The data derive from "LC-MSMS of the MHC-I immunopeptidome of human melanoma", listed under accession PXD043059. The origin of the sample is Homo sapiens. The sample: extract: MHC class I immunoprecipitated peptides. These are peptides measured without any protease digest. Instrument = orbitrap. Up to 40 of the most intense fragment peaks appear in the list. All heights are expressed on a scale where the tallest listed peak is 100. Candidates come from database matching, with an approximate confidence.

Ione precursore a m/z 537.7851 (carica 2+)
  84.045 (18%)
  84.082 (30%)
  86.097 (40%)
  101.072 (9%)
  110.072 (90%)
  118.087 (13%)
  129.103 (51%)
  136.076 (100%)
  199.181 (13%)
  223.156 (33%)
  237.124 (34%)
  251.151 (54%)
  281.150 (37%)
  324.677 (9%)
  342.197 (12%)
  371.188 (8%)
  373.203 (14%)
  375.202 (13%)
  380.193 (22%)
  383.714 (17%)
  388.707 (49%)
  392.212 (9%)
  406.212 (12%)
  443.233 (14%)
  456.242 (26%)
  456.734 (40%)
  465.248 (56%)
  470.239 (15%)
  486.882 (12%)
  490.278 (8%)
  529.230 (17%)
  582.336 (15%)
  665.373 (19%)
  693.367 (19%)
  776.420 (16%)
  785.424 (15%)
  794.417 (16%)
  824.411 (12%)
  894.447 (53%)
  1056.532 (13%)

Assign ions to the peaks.
mz,ion
84.05,imm(E-H2O)
84.08,imm(K-NH3)
86.10,imm(L/I)
101.07,imm(Q)
110.07,imm(H)
118.09,y1
136.08,imm(Y)
223.16,a2
251.15,b2
281.15,y2
388.71,b7-H2O(2+)
470.24,b8-H2O(2+)
490.28,b4-H2O
665.37,a6
693.37,b6
794.42,b7
824.41,y7

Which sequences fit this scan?
HLKEGQTYV (confidence 0.99)

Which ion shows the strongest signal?
Ion imm(Y) is the peak at m/z 136.076: the immonium ion of tyrosine.

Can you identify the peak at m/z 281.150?
m/z: 281.150 | Ion: y2 | Description: the last 2 residues (YV), charge 1+